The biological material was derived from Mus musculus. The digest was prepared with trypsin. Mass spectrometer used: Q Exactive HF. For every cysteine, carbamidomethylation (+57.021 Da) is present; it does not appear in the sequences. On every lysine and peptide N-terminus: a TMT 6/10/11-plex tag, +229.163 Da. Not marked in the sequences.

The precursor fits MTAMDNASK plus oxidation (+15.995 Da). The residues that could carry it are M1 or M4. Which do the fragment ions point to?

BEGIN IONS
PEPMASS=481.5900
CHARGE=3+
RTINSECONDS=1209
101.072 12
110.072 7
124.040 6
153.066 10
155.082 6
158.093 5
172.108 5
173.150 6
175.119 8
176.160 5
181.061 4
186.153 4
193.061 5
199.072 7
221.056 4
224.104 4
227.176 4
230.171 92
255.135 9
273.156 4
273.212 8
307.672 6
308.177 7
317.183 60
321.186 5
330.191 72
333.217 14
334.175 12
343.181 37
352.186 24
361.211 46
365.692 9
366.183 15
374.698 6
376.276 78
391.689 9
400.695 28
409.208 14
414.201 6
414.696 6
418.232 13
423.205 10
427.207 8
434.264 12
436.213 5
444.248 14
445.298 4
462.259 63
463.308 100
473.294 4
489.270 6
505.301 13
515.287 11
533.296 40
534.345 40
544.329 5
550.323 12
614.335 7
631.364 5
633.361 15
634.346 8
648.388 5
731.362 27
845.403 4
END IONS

Site = M4; peptide = MTAM[Oxidation]DNASK. It is M4, and not M1, that fits b1 at 361.211, b2 at 462.259 and b3 at 533.296.

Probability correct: 90%
Annotation:
- 230.171: cleaved tag
- 333.217: a1
- 361.211: b1
- 376.276: y1
- 434.264: a2
- 444.248: b2-18
- 445.298: y2-18
- 462.259: b2
- 463.308: y2
- 505.301: a3
- 515.287: b3-18
- 533.296: b3
- 534.345: y3
- 631.364: y4-17
- 648.388: y4
- 731.362: b5-64
- 845.403: b6-64